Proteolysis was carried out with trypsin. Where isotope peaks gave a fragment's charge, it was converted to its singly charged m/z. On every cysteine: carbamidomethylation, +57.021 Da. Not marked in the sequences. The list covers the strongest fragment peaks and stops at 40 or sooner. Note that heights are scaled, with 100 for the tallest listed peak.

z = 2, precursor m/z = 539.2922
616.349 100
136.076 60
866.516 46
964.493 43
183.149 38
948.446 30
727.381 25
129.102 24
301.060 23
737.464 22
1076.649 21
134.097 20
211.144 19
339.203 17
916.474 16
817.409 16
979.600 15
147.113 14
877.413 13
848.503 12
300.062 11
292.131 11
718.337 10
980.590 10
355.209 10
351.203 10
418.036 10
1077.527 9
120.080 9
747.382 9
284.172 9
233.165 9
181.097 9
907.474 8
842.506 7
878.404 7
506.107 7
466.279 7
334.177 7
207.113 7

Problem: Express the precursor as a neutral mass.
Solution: Subtract 1.00728 from the m/z and multiply the result by 2: 1076.570 Da.

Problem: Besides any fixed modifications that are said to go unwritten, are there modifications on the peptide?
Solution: No, none to report.

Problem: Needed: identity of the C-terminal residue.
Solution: Lysine, written K.

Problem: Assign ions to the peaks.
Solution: y1 +K = 147.113, y5 = 616.349, y7 +YQ = 907.474, y8 +G = 964.493, b3 +LGY = 334.177, y1-18 = 129.102, y6-17 = 727.381, internal QPL = 339.203, imm Y = 136.076

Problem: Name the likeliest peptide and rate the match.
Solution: LGYQPLQMK, 99%

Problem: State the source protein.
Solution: Nonsense-mediated mRNA decay factor SMG7 isoform X1 (LOC118263118, A0A9R0CVN6, Spodoptera frugiperda), residues 1037 to 1045 (shared; other genes: 2).

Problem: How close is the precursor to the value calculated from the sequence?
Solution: Error +0.9 ppm vs. calculated m/z 539.2917.